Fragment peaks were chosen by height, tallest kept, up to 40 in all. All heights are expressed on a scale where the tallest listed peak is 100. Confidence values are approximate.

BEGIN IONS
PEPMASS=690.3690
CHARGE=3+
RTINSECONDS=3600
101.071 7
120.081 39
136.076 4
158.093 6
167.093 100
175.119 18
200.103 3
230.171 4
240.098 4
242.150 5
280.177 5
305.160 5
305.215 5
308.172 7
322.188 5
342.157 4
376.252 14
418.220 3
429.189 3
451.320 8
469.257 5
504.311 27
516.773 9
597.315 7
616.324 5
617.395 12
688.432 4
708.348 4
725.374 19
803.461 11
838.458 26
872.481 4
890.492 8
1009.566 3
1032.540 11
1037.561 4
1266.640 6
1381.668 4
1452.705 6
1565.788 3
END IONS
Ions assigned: imm Q at 101.07 | imm F at 120.08 | y1-NH3 at 158.09 | y1 at 175.12 | int QL at 242.15 | int H(+57.02)L-CO at 280.18 | y2-NH3 at 305.16 | intact tag at 305.22 | int H(+57.02)L at 308.17 | y2 at 322.19 | int FH(+57.02) at 342.16 | b1 at 376.25 | int SFH(+57.02) at 429.19 | y3 at 469.26 | b2 at 504.31 | y7 2+ at 516.77 | y4 at 597.32 | b8 2+ at 616.32 | b3 at 617.40 | b4 at 688.43 | y5-NH3 at 708.35 | y5 at 725.37 | b5 at 803.46 | y6 at 838.46 | b6-H2O at 872.48 | b6 at 890.49 | a7 at 1009.57 | y7 at 1032.54 | b7 at 1037.56 | y9 at 1266.64 | y10 at 1381.67 | y11 at 1452.71 | y12 at 1565.79
Assignment: (+304.21)-AQLADSFH(+57.02)LQQFFR
Est. probability: 90%
Molecular formula: C89[13C]7H142N24[15N]2O25
Calculated mass: 2068.0815 Da
Precursor error: +1.8 ppm
Explained intensity: 71%
Backbone bonds with an ion: 13 of 13
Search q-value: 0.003
From protein: Spectrin alpha chain, non-erythrocytic 1 (SPTAN1, Q13813)
Position in protein: 567-580
Order taken from the database: none

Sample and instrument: In terms of species, the sample is from Homo sapiens. Time-resolved IMPRINTS-CETSA was used to profile changes in protein thermal stability and abundance in HEK293 cells treated with urolithin. Cells from three biological replicates treated with DMSO or urolithin for 30 min, 2 h, 6 h and 12 h were heated and multiplexed with TMT16 labels, and each multiplex was fractionated before LC-MS. Experimental condition: strain: HEK293; material: cells; fraction: 18. Enzyme: trypsin. Data were collected with HCD fragmentation on Q Exactive.